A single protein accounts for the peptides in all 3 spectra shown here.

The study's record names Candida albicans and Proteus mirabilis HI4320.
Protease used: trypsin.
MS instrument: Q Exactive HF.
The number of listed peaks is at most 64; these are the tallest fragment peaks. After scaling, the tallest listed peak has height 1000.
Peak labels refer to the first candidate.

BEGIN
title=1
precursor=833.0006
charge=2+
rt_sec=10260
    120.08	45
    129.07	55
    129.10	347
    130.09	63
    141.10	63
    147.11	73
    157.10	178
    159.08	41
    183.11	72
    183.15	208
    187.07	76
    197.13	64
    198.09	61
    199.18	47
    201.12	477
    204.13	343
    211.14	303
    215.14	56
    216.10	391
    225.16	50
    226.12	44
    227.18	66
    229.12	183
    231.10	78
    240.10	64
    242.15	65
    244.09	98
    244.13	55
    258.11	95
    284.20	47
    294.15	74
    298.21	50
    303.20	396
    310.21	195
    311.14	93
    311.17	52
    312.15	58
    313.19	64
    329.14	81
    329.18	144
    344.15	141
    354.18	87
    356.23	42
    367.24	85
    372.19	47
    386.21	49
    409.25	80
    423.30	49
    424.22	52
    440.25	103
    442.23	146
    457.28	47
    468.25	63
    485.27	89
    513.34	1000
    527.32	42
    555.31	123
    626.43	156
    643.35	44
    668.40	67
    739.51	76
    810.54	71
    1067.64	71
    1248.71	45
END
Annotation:
| m/z | ion |
|---|---|
| 129.10 | a2 |
| 130.09 | y1-NH3 |
| 147.11 | y1 |
| 157.10 | b2 |
| 183.15 | int(LP-CO) |
| 198.09 | int(SQ-H2O) |
| 199.18 | int(LI-CO) |
| 204.13 | y2 |
| 211.14 | int(LP) |
| 216.10 | int(SQ) |
| 226.12 | b3-H2O |
| 227.18 | int(LI) |
| 240.10 | int(EQ-H2O) |
| 242.15 | int(QL) |
| 244.13 | b3 |
| 258.11 | int(EQ) |
| 298.21 | int(ALL) |
| 303.20 | y3 |
| 310.21 | int(PIV) |
| 311.14 | int(EQA-H2O) |
| 311.17 | int(SQL-H2O) |
| 313.19 | int(QAL) |
| 329.14 | int(EQA) |
| 329.18 | int(SQL) |
| 354.18 | b4-H2O |
| 367.24 | int(PIVG) |
| 423.30 | int(LPIV) |
| 442.23 | int(IEQA) |
| 457.28 | a5 |
| 468.25 | b5-NH3 |
| 485.27 | b5 |
| 513.34 | y5 |
| 626.43 | y6 |
| 739.51 | y7 |
| 810.54 | y8 |
| 1067.64 | y10 |
Shortlist:
1. GVSQLIEQALLPIVGK - confident

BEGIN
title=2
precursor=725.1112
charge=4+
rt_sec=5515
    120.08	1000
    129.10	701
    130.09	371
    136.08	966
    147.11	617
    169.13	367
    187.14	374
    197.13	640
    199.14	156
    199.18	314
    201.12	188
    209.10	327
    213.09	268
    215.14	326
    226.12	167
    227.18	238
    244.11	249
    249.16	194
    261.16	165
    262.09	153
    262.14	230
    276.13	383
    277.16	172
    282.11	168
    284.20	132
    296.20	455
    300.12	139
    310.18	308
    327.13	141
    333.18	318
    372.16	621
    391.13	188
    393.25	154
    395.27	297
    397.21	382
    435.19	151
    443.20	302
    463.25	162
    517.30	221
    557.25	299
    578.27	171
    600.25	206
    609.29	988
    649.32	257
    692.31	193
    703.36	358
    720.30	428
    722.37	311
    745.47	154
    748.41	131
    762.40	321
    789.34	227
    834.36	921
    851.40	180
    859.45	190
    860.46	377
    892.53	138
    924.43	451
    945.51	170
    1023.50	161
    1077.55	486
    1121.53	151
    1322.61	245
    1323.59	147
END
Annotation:
| m/z | ion |
|---|---|
| 129.10 | y1-H2O |
| 130.09 | y1-NH3 |
| 136.08 | immonium Y |
| 147.11 | y1 |
| 282.11 | int(PDS-H2O) |
| 296.20 | int(PVV) |
| 300.12 | int(PDS) |
| 310.18 | y2 |
| 372.16 | b3 |
| 393.25 | int(PPVV) |
| 395.27 | int(PVVV) |
| 397.21 | y3 |
| 443.20 | b4 |
| 557.25 | b6 |
| 609.29 | y5 |
| 692.31 | a7 |
| 720.30 | b7 |
| 722.37 | y6 |
| 834.36 | b8 |
| 924.43 | y8 |
| 1023.50 | y9 |
| 1322.61 | y12 |
Shortlist:
1. YAHAGGYNPPVVVIHGNQVSDLPDSYK - confident
Further peaks fit a co-eluting peptide: ITLNM[Oxidation]GVGEAIADK, 2+, precursor 724.38. Ions: b2 215.14, y2 262.14, y3 333.18, y5 517.30, y7 703.36, y9 859.45

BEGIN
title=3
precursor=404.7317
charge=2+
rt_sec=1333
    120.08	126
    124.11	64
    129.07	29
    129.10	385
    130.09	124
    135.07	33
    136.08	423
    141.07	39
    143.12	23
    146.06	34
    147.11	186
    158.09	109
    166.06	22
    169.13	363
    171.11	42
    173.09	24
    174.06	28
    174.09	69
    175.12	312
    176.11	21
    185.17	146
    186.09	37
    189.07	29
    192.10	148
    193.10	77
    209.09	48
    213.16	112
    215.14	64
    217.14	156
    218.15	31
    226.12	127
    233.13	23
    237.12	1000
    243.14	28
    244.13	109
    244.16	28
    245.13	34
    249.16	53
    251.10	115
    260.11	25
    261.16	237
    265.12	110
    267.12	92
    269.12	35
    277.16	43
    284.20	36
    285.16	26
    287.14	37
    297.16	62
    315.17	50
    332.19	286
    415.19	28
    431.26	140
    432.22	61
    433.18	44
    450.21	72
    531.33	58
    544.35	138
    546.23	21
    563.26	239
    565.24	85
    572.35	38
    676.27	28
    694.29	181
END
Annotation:
| m/z | ion |
|---|---|
| 129.10 | y1-H2O |
| 130.09 | y1-NH3 |
| 136.08 | immonium Y |
| 143.12 | int(VA-CO) |
| 147.11 | y1 |
| 158.09 | int(AN-CO) |
| 171.11 | int(VA) |
| 185.17 | int(LV-CO) |
| 186.09 | int(AN) |
| 213.16 | int(LV) |
| 237.12 | a2 |
| 243.14 | y2-H2O |
| 244.13 | y2-NH3 |
| 249.16 | int(YL-CO) |
| 261.16 | y2 |
| 265.12 | b2 |
| 277.16 | int(YL) |
| 284.20 | int(LVA) |
| 285.16 | int(VAN) |
| 315.17 | y3-NH3 |
| 332.19 | y3 |
| 431.26 | y4 |
| 544.35 | y5 |
Shortlist:
1. TYLVANK - confident

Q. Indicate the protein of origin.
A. GTPase Der (der, B4EZS9, Proteus mirabilis).

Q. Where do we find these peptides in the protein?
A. TYLVANK (113-119), GVSQLIEQALLPIVGK (150-165), YAHAGGYNPPVVVIHGNQVSDLPDSYK (415-441).

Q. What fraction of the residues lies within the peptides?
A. 10% of the sequence (50 out of 496 residues).